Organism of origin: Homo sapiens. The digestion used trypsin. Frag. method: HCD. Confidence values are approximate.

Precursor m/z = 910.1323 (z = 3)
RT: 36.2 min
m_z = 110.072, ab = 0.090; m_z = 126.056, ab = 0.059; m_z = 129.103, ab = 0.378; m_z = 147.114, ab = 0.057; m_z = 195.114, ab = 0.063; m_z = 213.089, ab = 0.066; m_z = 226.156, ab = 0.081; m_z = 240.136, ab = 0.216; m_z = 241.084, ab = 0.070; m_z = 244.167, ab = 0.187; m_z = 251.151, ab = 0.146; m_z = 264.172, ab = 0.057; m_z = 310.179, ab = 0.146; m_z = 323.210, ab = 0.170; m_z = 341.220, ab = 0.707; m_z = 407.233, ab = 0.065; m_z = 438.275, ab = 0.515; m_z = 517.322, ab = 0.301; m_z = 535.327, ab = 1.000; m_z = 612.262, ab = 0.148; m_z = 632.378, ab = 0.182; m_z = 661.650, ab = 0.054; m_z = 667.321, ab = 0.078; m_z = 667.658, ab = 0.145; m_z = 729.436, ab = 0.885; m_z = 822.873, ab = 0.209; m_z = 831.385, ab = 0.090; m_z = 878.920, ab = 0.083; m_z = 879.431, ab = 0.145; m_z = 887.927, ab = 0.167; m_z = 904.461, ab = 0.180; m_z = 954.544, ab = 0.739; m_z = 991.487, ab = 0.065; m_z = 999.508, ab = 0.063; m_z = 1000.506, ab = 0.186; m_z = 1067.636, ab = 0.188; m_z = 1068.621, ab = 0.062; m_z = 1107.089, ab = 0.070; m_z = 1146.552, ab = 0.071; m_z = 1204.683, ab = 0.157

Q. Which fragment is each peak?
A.
y1 147.114
y2 244.167
y3 341.220
y4 438.275
y5 535.327
y6 632.378
y7 729.436
y9 954.544
y10 1067.636
y11 1204.683
y21^2+ 1107.089
b15^2+ 831.385
b16^2+ 887.927
y1-H2O 129.103
y2-H2O 226.156
y3-H2O 323.210
b2-H2O 241.084
b5-H2O 612.262
b15-NH3^2+ 822.873
b16-H2O^2+ 878.920
b18-H2O^2+ 991.487
prec-NH3^3+ 904.461
internal-PP 195.114
internal-LH 251.151
immonium H 110.072

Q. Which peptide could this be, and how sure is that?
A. EEEKNVASDANHSLHLPQPPPPPPK (prob. 99%)

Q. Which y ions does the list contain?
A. y1, y2, y3, y4, y5, y6, y7, y9, y10, y11 and y21.